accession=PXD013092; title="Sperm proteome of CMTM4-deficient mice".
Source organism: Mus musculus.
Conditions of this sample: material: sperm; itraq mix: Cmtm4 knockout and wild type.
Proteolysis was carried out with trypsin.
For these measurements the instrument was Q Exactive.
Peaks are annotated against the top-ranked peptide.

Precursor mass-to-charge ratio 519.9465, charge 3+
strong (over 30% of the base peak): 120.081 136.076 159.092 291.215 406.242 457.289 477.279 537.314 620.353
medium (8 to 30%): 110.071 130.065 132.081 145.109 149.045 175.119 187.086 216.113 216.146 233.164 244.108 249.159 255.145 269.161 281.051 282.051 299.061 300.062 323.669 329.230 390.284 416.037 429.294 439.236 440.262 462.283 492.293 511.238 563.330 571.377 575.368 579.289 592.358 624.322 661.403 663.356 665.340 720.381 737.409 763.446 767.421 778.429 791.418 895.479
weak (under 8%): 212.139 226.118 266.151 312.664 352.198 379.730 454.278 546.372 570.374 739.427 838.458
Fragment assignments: immonium F = 120.08, immonium Y = 136.08, cleaved tag = 145.11, immonium W = 159.09, internal-GW-28 = 216.11, b1 = 216.15, internal-GW = 244.11, y1 = 291.22, y4-17^2+ = 323.67, b2 = 329.23, y2 = 406.24, a3 = 429.29, b3-17 = 440.26, b3 = 457.29, y3 = 477.28, a4 = 592.36, b4 = 620.35, y4 = 663.36, y5 = 720.38, a5 = 739.43, b5 = 767.42, y6 = 791.42, b6 = 838.46, b7 = 895.48
Proposed peptide: (itraq4)-ALQYFAGWADK(itraq4) (confident, 99%)
Modified residues: an iTRAQ 4-plex tag on the N-terminus and an iTRAQ 4-plex tag on K11
Molecular formula: C69[13C]6H108N16[15N]2O18
Theoretical neutral mass: 1556.8231 Da
Bond coverage: 10 of 10
Organism: Mus musculus
Precursor neutral mass: 1556.818 Da